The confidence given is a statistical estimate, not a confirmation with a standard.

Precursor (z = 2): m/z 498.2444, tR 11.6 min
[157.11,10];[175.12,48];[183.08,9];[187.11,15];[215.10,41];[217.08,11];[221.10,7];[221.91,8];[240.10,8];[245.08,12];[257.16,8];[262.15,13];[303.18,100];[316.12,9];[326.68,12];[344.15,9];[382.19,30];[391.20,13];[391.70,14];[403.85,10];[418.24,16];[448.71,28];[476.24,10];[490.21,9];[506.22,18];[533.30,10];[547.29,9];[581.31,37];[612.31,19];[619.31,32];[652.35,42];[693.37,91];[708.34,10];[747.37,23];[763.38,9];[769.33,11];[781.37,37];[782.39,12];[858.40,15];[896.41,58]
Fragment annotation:
| m/z | ion |
|---|---|
| 175.12 | y1 |
| 418.24 | y3 |
| 581.31 | y4 |
| 652.35 | y5 |
| 326.68 | y5(2+) |
| 391.20 | y6(2+) |
| 896.41 | y7 |
| 448.71 | y7(2+) |
| 215.10 | b2 |
| 344.15 | b3 |
| 157.11 | y1-H2O |
| 763.38 | y6-H2O |
| 382.19 | y6-H2O(2+) |
| 187.11 | a2 |
| 217.08 | int. DE-CO |
| 245.08 | int. DE |
Interpretation: VDEAYKDR 99%
Elemental formula: C42H66N12O16; Precursor mass error: +2.3 ppm; Matched intensity: 45%; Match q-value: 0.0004; Neutral mass: 994.474 Da; Order not fixed by the main ion series: K6-D7

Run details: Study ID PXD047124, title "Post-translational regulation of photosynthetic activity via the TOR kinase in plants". The analysed material came from Nicotiana benthamiana. Experimental condition: material: leaf; treatment: biotin labelling; time: 30 min; extract: streptavidin enrichment of biotinylated proteins. Digestion protease: trypsin. Precursors were fragmented using HCD; instrument: Q Exactive.